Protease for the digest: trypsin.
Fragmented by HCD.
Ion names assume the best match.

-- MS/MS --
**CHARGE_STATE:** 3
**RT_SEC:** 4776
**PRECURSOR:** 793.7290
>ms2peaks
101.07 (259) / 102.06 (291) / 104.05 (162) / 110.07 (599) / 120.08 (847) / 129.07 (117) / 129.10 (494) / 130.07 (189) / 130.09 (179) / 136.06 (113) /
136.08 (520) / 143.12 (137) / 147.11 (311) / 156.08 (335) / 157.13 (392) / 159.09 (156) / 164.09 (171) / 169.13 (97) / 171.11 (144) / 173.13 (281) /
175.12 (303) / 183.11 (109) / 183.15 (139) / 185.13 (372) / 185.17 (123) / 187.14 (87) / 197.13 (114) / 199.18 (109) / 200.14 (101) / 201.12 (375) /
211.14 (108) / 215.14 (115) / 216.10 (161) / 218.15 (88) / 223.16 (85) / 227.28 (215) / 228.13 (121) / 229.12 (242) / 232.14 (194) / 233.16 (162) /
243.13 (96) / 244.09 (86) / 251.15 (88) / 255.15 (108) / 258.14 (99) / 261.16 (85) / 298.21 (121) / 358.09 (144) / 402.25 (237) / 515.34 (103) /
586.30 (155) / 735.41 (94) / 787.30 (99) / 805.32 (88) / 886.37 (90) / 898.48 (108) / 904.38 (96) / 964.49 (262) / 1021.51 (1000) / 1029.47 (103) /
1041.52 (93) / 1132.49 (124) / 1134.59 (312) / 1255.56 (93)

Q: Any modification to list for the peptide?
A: No reportable modification.

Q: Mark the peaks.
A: 175.12 y1+ +R; 232.14 y2+ +G; 402.25 y4+ +GL; 964.49 y9+; 1021.51 y10+ +G; 1134.59 y11+ +L; 216.10 b2+ +NT; 805.32 b8+; 904.38 b9+ +V; 1132.49 b11+ +LD; 787.30 b8-H2O+; 886.37 b9-H2O+; 228.13 internal-LGG; 104.05 Imm-M; 136.08 Imm-Y

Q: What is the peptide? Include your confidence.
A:
1. NTMDNGATVLDILGGDNYLGLGR (very high)